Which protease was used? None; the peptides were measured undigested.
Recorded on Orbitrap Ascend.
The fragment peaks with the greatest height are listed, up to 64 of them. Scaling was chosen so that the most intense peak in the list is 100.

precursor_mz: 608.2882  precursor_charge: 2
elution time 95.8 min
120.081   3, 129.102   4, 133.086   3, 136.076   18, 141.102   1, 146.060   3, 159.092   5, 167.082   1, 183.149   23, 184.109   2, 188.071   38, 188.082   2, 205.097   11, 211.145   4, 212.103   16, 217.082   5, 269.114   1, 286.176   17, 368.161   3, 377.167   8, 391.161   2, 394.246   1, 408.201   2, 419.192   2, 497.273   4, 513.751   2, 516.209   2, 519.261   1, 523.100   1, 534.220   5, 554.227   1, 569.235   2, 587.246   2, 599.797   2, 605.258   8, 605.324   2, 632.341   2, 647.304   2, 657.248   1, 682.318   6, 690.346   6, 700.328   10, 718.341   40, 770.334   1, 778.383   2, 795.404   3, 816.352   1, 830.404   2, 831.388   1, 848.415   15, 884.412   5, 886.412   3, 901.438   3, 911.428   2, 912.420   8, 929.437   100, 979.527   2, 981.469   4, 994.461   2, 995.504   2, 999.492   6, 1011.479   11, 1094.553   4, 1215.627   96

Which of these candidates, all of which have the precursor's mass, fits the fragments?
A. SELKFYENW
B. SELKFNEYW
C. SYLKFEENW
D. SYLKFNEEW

B
b and y ion matches: 6 for A, 8 for B, 2 for C and 2 for D.

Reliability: confident
Fragment assignments: {"immonium F": 120.08, "immonium Y": 136.08, "immonium W": 159.09, "y1": 205.10, "b2": 217.08, "y2": 368.16, "b5": 605.32, "b7-H2O": 830.40, "b7-NH3": 831.39, "b7": 848.42, "y6": 886.41, "b8-NH3": 994.46, "y7": 999.49, "b8": 1011.48}